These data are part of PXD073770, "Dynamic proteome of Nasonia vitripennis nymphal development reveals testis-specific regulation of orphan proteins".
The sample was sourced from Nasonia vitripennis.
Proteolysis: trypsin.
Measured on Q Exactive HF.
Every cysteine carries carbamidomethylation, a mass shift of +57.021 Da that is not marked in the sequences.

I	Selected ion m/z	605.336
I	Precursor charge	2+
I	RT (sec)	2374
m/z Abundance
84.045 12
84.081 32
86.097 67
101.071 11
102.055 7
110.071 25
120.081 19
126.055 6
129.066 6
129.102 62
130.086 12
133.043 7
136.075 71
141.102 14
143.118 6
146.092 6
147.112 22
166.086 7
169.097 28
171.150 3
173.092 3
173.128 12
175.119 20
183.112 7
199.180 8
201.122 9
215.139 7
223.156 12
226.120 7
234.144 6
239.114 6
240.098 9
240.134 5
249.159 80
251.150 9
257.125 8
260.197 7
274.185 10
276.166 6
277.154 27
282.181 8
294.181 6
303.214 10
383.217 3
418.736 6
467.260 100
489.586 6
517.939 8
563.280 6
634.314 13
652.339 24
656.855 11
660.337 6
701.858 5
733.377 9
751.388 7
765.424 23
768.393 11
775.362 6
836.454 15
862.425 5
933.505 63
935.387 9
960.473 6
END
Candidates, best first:
#1 YLPALGYEKR, 99%
PTMs: none | Calculated monoisotopic mass: 1208.6554 Da | Matched intensity: 58% | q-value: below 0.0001 | Precursor neutral mass: 1208.657 Da
Explained peaks:
- y8++, 467.260
- a2, 249.159
- imm Y, 136.075
- imm L/I, 86.097
- y8, 933.505
- imm K-NH3, 84.081
- internal PA, 169.097
- b2, 277.154
- y5, 652.339
- y6, 765.424
- y1, 175.119
- y7, 836.454
- internal PA-CO, 141.102
- imm E-H2O, 84.045
- y2, 303.214
- internal LPA, 282.181
- imm E, 102.055
- y7++, 418.736
- y6++, 383.217